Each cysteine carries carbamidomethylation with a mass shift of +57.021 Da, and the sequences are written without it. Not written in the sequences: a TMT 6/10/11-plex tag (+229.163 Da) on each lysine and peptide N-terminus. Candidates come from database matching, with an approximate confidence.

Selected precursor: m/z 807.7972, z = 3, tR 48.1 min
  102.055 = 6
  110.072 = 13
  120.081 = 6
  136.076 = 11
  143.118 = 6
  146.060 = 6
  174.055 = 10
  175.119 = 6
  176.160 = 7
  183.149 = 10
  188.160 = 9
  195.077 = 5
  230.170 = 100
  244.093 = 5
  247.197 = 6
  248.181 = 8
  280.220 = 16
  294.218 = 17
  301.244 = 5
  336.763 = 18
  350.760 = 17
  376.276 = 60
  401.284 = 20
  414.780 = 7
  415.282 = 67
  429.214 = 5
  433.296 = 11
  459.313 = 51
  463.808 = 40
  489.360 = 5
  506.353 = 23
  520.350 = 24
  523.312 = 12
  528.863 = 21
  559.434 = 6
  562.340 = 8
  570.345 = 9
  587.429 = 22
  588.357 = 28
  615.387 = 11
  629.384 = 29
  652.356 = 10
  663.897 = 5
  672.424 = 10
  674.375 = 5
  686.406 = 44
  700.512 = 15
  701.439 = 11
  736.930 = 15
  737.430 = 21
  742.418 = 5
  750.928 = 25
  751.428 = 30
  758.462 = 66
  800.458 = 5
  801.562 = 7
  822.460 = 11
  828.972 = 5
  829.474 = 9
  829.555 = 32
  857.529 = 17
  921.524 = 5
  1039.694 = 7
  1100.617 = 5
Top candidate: KLEPIW[Dioxidation]NEVGLEM[Oxidation]K, probability 90%
Modifications: dioxidation on W6 and oxidation on M13
Calculated monoisotopic mass: 2420.3594 Da
Error: +4.3 ppm
Backbone bonds with an ion: 13 of 13
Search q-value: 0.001
Observed mass: 2420.370 Da
Order not shown by the fragments: none
Peak annotations: {"imm(E)": 102.055, "tag ion": 230.170, "internal NE": 244.093, "b1++": 294.218, "b2++": 350.760, "y1": 376.276, "b3++": 415.282, "internal PIW[Dioxidation]": 429.214, "y2-CH4SO": 459.313, "b4++": 463.808, "b5++": 520.350, "y2": 523.312, "a1": 559.434, "b1": 587.429, "y3-CH4SO": 588.357, "b6++": 629.384, "y3": 652.356, "b7++": 686.406, "b2": 700.512, "y4-CH4SO": 701.439, "b8-NH3++": 742.418, "b8++": 750.928, "b8++ iso1": 751.428, "y5-CH4SO": 758.462, "b9++": 800.458, "a3": 801.562, "y5": 822.460, "b10++": 828.972, "b10++ iso1": 829.474, "b3": 829.555, "y6-CH4SO": 857.529, "y6": 921.524, "b5": 1039.694, "y8-CH4SO": 1100.617}

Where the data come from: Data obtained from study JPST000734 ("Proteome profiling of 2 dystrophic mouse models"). The sample comes from Mus musculus. Experimental condition: strain: C57BL/6 background; material: tibialis anterior muscle; health: mixed: healthy and Duchenne muscular dystrophy models; time: 16 weeks of age; multiplexed genotypes: wild type, mdx, mdx52 (3 mice each); fraction: IEF fraction 72. enzyme=trypsin. Acquisition: HCD on Q Exactive.